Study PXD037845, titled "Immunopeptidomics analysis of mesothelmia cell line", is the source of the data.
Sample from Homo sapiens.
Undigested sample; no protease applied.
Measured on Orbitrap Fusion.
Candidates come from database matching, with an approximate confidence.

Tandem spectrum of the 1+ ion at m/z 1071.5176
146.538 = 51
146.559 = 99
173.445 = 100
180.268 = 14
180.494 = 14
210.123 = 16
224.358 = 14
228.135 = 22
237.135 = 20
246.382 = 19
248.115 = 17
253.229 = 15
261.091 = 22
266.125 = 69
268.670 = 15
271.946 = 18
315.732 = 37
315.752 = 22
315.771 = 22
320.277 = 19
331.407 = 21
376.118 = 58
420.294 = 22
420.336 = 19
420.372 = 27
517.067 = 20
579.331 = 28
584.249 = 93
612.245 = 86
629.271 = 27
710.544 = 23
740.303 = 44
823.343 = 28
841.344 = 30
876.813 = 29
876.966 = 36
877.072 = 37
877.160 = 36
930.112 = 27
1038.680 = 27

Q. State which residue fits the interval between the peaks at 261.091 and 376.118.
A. Subtraction gives 115.027, which matches the residue mass of aspartate (D) (115.027).

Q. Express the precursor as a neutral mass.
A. Mass (neutral) 1070.510 Da, computed as (m/z − 1.00728) × 1.

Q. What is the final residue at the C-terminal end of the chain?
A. Residue: valine (V).

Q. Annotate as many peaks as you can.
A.
584.249,a5
612.245,b5
376.118,b3
740.303,b6
841.344,b7
823.343,b7-H2O
579.331,y5-H2O
261.091,b2

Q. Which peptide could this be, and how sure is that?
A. MEDVHQTLV 98%